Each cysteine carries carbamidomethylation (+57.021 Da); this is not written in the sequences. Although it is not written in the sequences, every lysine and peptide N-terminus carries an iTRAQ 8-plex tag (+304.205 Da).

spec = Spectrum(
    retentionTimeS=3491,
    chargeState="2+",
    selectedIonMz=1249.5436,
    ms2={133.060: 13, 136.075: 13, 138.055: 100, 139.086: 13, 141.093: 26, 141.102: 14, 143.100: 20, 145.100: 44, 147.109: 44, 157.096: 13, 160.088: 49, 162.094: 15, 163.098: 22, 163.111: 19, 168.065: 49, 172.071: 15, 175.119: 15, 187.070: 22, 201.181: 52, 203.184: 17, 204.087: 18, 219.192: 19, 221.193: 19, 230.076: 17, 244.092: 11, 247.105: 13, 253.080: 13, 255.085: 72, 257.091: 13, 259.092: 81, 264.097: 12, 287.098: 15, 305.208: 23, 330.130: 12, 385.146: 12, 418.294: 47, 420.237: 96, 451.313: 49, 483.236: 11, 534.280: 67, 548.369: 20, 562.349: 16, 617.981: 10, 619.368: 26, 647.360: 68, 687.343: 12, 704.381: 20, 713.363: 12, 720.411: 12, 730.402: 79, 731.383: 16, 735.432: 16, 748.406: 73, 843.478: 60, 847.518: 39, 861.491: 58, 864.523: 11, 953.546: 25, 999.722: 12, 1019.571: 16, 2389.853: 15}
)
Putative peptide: DNLTLWTSDQQDDDGGEGNN (confidence 90%)
Mods: only the fixed ones
Elemental formula: C94[13C]7H152N29[15N]O44
Share of listed intensity explained: 36%
Source protein: 14-3-3 protein gamma (YWHAG, P61981)
Location: 228-247
Observed mass: 2497.073 Da
Stretches of unproven order: W6-G18
Fragment ions:
mz,ion
133.060,y1
247.105,y2
420.237,b1
534.280,b2
647.360,b3
748.406,b4
861.491,b5
230.076,y2-NH3
287.098,y3-NH3
730.402,b4-H2O
731.383,b4-NH3
843.478,b5-H2O
619.368,a3
720.411,a4
244.092,internal-GGE
305.208,whole tag

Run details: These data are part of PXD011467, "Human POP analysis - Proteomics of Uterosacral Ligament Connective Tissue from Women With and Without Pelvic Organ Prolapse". The sample derives from Homo sapiens. The sample: material: uterosacral ligament connective tissue. Digested with trypsin. Data acquired on Q Exactive.